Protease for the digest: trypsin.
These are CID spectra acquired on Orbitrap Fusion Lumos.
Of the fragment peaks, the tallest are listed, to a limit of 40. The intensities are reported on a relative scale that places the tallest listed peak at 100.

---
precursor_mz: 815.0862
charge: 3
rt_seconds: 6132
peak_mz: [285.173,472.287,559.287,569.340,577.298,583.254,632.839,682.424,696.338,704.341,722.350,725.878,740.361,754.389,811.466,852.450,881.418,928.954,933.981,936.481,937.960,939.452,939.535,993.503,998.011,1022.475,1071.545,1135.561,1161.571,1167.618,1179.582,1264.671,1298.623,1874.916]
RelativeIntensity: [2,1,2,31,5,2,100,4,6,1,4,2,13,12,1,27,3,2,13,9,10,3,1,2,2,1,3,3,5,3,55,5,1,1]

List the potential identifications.
TTVFQYPVGWPPMQELPPSLR, firm

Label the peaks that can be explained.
{"y4": 472.287, "y5": 569.340, "y5++": 285.173, "y6": 682.424, "y7": 811.466, "y10": 1167.618, "y11": 1264.671, "y11++": 632.839, "y12++": 725.878, "y13++": 754.389, "y15++": 852.450, "y16++": 933.981, "y17++": 998.011, "y18++": 1071.545, "b5": 577.298, "b6": 740.361, "b8": 936.481, "b9": 993.503, "b10": 1179.582, "b16": 1874.916, "b5-H2O": 559.287, "b6-H2O": 722.350, "b10-H2O": 1161.571, "int PPMQE": 583.254, "int PPMQEL": 696.338}

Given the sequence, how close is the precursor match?
Expected m/z 815.0875; deviation -1.6 ppm.

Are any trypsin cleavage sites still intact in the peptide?
The peptide contains none.

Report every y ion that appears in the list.
y4, y5, y6, y7, y10, y11, y12, y13, y15, y16, y17 and y18.

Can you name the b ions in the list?
b5, b6, b8, b9, b10 and b16.